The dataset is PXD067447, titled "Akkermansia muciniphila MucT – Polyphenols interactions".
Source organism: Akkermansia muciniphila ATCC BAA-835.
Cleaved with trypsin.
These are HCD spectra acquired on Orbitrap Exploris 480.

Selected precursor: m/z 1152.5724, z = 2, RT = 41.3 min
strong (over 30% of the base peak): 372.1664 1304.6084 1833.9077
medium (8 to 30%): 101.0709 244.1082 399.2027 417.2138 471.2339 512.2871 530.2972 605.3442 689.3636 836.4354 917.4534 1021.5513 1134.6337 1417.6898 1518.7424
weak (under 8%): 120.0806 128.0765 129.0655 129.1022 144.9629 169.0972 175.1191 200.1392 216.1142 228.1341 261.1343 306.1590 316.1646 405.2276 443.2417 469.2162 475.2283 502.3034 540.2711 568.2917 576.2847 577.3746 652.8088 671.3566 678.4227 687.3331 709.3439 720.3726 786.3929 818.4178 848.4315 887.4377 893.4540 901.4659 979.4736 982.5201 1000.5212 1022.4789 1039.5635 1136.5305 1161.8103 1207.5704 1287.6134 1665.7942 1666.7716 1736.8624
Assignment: GWQVPAFTLPANC(pam)QDTVVMR (confidence 90%)
Modifications: propionamide on C13
Molecular formula: C102H158N28O29S2
Calculated monoisotopic mass: 2303.1191 Da
Backbone bonds with an ion: 17 of 19
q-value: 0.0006
Source protein: Glutamate decarboxylase (Amuc_0372, B2UN99)
Position in protein: 401-420
Organism: Akkermansia muciniphila
Residues the ladder does not order: G1-W2, T16-V17
Interpreted peaks:
  175.1191 y1 +R
  306.1590 y2 +M
  405.2276 y3 +V
  605.3442 y5 +TV
  720.3726 y6 +D
  848.4315 y7 +Q
  1022.4789 y8 +C(pam)
  1136.5305 y9 +N
  1207.5704 y10 +A
  1304.6084 y11 +P
  652.8088 y11++
  1417.6898 y12 +L
  709.3439 y12++
  1518.7424 y13 +T
  1665.7942 y14 +F
  1736.8624 y15 +A
  1833.9077 y16 +P
  917.4534 y16++
  244.1082 b2 +GW
  372.1664 b3 +Q
  471.2339 b4 +V
  568.2917 b5 +P
  786.3929 b7 +AF
  887.4377 b8 +T
  1000.5212 b9 +L
  982.5201 b9-H2O
  216.1142 a2
  443.2417 a4
  169.0972 int. PA
  200.1392 int. QV-CO
  228.1341 int. QV
  316.1646 int. PAF
  417.2138 int. PAFT
  530.2972 int. PAFTL
  101.0709 imm Q
  120.0806 imm F